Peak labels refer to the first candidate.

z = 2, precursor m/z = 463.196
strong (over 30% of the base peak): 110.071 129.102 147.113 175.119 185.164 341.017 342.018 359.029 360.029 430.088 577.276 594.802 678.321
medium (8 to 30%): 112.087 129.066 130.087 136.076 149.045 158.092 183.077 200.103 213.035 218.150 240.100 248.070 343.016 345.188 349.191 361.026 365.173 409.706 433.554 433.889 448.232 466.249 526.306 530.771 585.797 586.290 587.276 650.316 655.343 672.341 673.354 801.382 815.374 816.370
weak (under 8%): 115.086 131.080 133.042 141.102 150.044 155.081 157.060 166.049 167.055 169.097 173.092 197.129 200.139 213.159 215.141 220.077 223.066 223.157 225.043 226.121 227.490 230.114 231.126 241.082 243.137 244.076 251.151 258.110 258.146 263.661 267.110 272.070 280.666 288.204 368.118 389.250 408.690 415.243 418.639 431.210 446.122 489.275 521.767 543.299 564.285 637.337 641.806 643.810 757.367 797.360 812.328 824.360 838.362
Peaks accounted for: 175.12 is y1, 288.20 is y2, 448.23 is y3, 577.28 is y4, 678.32 is y5, 838.36 is y6, 248.07 is b2, 158.09 is y1-NH3, 431.21 is y3-NH3, 220.08 is a2, 112.09 is imm. R-NH3, 133.04 is imm. C(cam)
Proposed peptides:
#1 SC[Carbamidomethyl]TEC[Carbamidomethyl]IR: 99%
Mods: carbamidomethylation on C2 and carbamidomethylation on C5
Chemical formula: C34H60N12O14S2
Bonds covered: 6 of 6
Protein's organism: Bos taurus
Neutral mass: 924.377 Da

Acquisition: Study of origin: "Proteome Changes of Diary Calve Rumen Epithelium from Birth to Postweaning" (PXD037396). organism=Bos taurus. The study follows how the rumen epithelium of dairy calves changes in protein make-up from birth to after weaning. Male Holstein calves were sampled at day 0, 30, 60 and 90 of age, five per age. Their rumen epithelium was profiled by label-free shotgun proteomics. Sample conditions: strain: Holstein; material: rumen epithelium. Proteins were subjected to digestion with trypsin. Note that the data were acquired on Q Exactive HF with HCD fragmentation.